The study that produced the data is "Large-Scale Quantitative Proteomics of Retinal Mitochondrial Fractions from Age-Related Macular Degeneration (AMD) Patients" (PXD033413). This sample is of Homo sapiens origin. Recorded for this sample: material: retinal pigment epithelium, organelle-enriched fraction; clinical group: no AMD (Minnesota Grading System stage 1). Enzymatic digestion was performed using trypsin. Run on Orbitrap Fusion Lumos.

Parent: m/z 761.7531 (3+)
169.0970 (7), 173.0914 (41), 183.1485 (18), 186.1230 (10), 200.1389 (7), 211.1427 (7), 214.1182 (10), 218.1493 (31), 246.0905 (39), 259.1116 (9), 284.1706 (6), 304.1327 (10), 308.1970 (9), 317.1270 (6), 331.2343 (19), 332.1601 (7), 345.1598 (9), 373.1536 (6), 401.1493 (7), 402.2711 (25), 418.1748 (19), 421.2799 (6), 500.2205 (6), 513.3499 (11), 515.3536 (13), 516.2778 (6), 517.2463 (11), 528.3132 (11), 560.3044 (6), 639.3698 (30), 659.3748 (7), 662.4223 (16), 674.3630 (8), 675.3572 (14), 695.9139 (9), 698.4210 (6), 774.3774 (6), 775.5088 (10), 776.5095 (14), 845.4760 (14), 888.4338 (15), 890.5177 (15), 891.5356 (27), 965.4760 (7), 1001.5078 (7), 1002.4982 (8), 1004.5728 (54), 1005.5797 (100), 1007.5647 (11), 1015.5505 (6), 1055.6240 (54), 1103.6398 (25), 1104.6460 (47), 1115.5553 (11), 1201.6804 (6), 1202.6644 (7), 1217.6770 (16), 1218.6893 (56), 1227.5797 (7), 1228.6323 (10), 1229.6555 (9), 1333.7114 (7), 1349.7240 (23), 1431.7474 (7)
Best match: APYIASGNNLNIPIFSTLIHK (very strong)
Calculated monoisotopic mass: 2282.2423 Da
Error: -2.1 ppm
Intensity explained: 15%
Protein: Glycerol-3-phosphate acyltransferase 1, mitochondrial (GPAM, Q9HCL2)
Location: 250-270
Observed mass: 2282.237 Da
Order not shown by the fragments: A1-P2, I4-A5, S6-N8, P13-I14, S16-I19, H20-K21
Ion assignments:
  169.0970 b2
  284.1706 y2
  332.1601 b3
  516.2778 b5
  528.3132 y9^2+
  698.4210 y6
  774.3774 b8
  845.4760 y7
  888.4338 b9
  1001.5078 b10
  1055.6240 y9
  1115.5553 b11
  1228.6323 b12
Likely co-fragmented peptide: TAMNVNDLFLAIAK (2+, m/z 760.91): b2 173.0914, y2 218.1493, b3 304.1327, y3 331.2343, y4 402.2711, b4 418.1748, y5 515.3536, b5 517.2463, y6 662.4223, y7 775.5088, y9 1004.5728, y10 1103.6398